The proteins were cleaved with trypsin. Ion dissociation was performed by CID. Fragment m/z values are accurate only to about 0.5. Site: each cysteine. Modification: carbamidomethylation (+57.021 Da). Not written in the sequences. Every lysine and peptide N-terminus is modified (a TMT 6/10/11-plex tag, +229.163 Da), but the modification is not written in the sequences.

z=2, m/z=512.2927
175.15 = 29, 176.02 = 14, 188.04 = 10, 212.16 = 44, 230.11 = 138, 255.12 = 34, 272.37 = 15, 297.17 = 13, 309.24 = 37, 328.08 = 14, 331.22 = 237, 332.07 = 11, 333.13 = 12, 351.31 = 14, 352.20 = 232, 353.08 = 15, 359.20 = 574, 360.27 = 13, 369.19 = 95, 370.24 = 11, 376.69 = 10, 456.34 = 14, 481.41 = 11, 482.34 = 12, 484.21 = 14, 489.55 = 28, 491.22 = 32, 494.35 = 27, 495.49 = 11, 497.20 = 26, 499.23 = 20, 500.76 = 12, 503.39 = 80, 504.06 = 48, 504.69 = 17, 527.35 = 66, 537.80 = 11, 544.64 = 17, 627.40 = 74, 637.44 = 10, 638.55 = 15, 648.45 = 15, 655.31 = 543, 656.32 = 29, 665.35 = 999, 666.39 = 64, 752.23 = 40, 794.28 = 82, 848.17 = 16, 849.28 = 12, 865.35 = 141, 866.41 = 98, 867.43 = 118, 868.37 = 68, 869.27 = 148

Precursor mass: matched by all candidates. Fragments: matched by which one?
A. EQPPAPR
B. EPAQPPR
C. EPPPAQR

B. Matched fragment ions of the b and y series: 8 for A, 12 for B and 6 for C.

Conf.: confident
Peaks accounted for: 175.15 [y1], 255.12 [y2-NH3], 331.22 [a1], 352.20 [y3-NH3], 353.08 [y3-NH3 13C], 359.20 [b1], 360.27 [b1 13C], 369.19 [y3], 370.24 [y3 13C], 497.20 [y4], 503.39 [precursor-H2O^2], 527.35 [b3], 627.40 [a4], 655.31 [b4], 656.32 [b4 13C], 665.35 [y6], 666.39 [y6 13C]